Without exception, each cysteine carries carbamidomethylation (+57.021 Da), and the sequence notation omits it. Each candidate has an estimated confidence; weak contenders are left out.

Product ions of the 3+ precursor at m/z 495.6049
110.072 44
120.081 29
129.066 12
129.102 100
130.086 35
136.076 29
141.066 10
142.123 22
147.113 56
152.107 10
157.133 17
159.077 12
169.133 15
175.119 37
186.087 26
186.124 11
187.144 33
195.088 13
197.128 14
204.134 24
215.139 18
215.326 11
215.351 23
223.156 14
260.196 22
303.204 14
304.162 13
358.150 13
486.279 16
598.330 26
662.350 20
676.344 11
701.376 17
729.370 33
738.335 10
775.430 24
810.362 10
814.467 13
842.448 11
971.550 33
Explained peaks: 175.12 -> y1, 187.14 -> a2, 197.13 -> b2-H2O, 215.14 -> b2, 304.16 -> y2, 486.28 -> y8^2, 598.33 -> y10-H2O^2, 662.35 -> y5, 775.43 -> y6, 971.55 -> y8
Call: LTGQNPVLTKEER, probability 90%
Formula: C63H109N19O22; Theoretical neutral mass: 1483.7995 Da; Mass error: -4.4 ppm; Bond coverage: 6 of 12; Neutral mass: 1483.793 Da; Order taken from the database: L1-T2, G3-N5, P6-V7, T9-E11

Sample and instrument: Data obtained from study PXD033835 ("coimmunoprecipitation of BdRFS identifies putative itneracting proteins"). The sample derives from Brachypodium distachyon. Sample conditions: material: leaf; health: healthy; extract: co-immunoprecipitation eluate, in-gel trypsin digest. Digestion protease: trypsin. Instrument used: Q Exactive HF. Fragmentation used: HCD.